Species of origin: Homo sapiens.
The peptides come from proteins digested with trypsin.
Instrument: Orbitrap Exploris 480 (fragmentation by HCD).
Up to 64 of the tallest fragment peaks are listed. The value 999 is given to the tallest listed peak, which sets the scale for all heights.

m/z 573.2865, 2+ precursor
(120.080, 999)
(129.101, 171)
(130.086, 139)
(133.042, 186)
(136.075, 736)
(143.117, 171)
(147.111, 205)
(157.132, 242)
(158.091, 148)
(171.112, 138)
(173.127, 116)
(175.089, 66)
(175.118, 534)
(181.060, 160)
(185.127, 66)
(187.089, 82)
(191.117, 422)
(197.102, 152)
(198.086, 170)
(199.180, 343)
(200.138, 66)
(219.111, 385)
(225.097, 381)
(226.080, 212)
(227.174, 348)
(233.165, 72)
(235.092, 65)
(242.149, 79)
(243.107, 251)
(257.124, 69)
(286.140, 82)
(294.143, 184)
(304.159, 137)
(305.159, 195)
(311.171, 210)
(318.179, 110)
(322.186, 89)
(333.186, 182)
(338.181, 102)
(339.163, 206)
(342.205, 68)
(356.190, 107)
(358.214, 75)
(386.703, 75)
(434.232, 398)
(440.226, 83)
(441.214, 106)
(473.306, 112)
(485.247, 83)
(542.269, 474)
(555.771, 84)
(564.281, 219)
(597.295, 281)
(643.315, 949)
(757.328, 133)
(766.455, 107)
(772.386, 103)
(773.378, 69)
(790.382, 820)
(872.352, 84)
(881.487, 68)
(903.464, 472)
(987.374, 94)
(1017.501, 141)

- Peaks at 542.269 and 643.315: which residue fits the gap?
  The match is threonine (T): gap 101.046, residue mass 101.048.

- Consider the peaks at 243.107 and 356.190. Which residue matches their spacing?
  A residue mass of 113.084, that of leucine or isoleucine (L/I), matches the observed gap of 113.083.

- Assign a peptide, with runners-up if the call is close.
  QNLFTGYFR, very strong, 99%

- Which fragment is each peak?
  120.08 = Imm-F, 136.08 = Imm-Y, 158.09 = y1-NH3+, 175.12 = y1+, 225.10 = b2-H2O+, 226.08 = b2-NH3+, 243.11 = b2+, 305.16 = y2-NH3+, 322.19 = y2+, 338.18 = b3-H2O+, 339.16 = b3-NH3+, 356.19 = b3+, 485.25 = y3+, 542.27 = y4+, 564.28 = precursor-H2O++, 643.32 = y5+, 790.38 = y6+, 903.46 = y7+, 1017.50 = y8+
Likely interfering peptide: LLMMAGIDDC(cam)YTSAR, charge 3, m/z 572.93; its peaks: 227.17 = b2+, 333.19 = y3+, 358.21 = b3+, 434.23 = y4+, 597.30 = y5+, 757.33 = y6+, 872.35 = y7+, 987.37 = y8+